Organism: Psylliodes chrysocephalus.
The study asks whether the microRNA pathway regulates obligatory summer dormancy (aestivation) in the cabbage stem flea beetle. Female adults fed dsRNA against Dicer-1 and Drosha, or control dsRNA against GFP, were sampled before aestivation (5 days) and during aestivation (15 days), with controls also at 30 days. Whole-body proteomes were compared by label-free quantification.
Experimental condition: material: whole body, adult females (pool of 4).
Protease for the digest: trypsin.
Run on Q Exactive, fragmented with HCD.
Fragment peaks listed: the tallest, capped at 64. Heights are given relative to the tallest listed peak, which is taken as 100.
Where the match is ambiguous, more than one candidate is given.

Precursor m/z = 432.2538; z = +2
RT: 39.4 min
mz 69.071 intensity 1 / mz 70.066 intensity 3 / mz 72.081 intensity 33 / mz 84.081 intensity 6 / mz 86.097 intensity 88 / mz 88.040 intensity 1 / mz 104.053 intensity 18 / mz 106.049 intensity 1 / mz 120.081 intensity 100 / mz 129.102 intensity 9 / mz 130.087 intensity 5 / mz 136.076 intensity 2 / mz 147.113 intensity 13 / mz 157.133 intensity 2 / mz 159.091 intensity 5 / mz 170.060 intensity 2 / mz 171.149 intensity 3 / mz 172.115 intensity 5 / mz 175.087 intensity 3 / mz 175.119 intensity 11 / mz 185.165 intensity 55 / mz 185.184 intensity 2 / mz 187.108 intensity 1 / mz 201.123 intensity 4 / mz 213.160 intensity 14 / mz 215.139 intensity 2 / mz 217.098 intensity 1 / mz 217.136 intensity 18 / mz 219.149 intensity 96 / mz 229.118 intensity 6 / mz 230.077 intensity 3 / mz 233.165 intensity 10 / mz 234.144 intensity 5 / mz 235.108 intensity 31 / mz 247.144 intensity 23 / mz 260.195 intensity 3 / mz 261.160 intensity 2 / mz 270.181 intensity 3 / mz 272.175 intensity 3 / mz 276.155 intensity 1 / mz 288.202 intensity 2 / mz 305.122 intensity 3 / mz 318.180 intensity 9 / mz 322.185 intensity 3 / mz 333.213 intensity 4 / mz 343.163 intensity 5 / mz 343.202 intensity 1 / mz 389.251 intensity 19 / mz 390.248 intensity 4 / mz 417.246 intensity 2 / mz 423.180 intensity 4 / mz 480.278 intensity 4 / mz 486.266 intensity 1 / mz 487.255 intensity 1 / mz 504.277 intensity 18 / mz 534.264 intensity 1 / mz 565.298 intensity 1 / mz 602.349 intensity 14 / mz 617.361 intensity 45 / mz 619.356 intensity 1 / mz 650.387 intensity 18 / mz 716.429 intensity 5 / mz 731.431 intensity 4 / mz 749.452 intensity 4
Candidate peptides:
1. FVIDTLR (0.50)
2. FVLDTIR (0.50)
Peaks accounted for under the best match:
V immonium	72.08
L/I immonium	86.10
D immonium	88.04
F immonium	120.08
y1	175.12
ID-CO internal	201.12
TL internal	215.14
a2	219.15
ID internal	229.12
b2	247.14
y2	288.20
y3	389.25
y4-H2O	486.27
y4-NH3	487.26
y4	504.28
y5	617.36
y6	716.43
Probably co-isolated: IVGLFVSK, 2+, precursor 431.77. Ions: y1 147.11, b2 213.16, y2 234.14, b3 270.18, y3 333.21, y4 480.28, y6 650.39, y7 749.45